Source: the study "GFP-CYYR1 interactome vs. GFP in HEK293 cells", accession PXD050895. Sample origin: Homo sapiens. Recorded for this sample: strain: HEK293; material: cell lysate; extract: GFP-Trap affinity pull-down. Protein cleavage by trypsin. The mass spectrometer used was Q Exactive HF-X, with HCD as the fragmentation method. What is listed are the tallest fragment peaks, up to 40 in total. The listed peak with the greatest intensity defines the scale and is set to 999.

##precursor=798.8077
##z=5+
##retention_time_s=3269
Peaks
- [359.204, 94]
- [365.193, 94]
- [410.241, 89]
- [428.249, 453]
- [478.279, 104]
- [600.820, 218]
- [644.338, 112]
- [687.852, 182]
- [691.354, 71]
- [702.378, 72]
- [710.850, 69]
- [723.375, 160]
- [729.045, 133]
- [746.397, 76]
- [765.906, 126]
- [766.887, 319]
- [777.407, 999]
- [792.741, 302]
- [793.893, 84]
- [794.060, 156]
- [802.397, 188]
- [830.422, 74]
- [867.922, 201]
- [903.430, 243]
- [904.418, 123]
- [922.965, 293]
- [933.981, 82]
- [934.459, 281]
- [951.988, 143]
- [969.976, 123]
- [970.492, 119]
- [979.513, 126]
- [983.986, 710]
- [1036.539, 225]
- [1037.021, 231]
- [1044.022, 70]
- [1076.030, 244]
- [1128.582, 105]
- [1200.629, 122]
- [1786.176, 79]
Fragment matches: {"y3": 359.20, "y13": 1200.63, "y13 2+": 600.82, "y14 2+": 644.34, "y15 2+": 687.85, "y16 2+": 723.38, "y17 2+": 766.89, "y18 2+": 802.40, "y19 2+": 867.92, "y20 2+": 903.43, "b3": 365.19, "b4": 478.28, "b13 2+": 765.91, "b14 2+": 830.42, "b16 2+": 922.97, "b17 2+": 979.51, "b18 2+": 1036.54, "b18 3+": 691.35, "b19 3+": 729.05, "b20 2+": 1128.58, "y18-NH3 2+": 793.89, "b17-H2O 2+": 970.49}
Proposed peptide: INHLPAETRQEIQEGQINIAMASASSPASSGGSGKLPSR - probable
Chemical formula: C166H277N53O59S
Precursor mass error: -0.1 ppm
Bonds covered: 16 of 38
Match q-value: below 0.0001
Protein match: BRCA1-associated protein (BRAP, Q7Z569)
Location: 546-584
Species: Homo sapiens
Measured neutral mass: 3989.002 Da
Order taken from the database: I1-H3, P5-Q13, G15-Q16, P27-L36, P37-R39